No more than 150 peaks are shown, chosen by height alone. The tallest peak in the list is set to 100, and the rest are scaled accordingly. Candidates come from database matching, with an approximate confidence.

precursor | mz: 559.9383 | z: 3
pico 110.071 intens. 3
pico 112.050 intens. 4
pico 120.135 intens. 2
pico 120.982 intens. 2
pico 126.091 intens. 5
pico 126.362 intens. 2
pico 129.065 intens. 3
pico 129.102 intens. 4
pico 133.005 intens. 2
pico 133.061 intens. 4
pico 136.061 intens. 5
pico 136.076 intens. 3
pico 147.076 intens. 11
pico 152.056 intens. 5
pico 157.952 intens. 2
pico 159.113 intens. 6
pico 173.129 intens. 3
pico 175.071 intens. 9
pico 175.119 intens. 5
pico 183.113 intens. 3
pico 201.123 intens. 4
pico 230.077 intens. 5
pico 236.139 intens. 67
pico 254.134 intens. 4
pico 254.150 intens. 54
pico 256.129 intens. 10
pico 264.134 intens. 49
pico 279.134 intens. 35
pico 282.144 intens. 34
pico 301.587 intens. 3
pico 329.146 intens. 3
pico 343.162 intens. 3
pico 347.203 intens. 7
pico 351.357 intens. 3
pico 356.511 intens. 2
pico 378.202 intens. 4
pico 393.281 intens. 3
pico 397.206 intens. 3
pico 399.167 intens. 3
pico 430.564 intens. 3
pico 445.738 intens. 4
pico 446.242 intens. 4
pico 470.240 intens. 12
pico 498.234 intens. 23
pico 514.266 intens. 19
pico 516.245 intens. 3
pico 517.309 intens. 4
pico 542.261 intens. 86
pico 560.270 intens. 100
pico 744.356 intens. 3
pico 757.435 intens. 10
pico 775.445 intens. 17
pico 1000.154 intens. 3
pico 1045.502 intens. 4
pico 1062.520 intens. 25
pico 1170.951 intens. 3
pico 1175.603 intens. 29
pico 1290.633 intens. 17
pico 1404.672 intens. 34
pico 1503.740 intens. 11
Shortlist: {"SSVNDIGDDWK(glut)ATR": "moderate, 75%"}
Measured neutral mass: 1676.793 Da
Matched peaks: 175.119 y(1), 347.203 y(3), 775.445 y(5), 445.738 y(6)^2, 1062.520 y(8), 1175.603 y(9), 1290.633 y(10), 1404.672 y(11), 1503.740 y(12), 175.071 b(2), 757.435 y(5)-H2O, 1045.502 y(8)-NH3, 256.129 b(3)-H2O, 147.076 a(2), 446.242 y(6)^2 13C

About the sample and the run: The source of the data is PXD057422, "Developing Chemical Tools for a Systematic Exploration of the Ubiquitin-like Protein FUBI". The sample was sourced from Homo sapiens. The sample: strain: HEK293T; material: cell lysate pulldown; extract: neutravidin affinity pulldown. The proteins underwent trypsin digestion. Instrument used: Orbitrap Exploris 480. Fragment m/z values are singly charged equivalents where a charge could be assigned, and as recorded otherwise.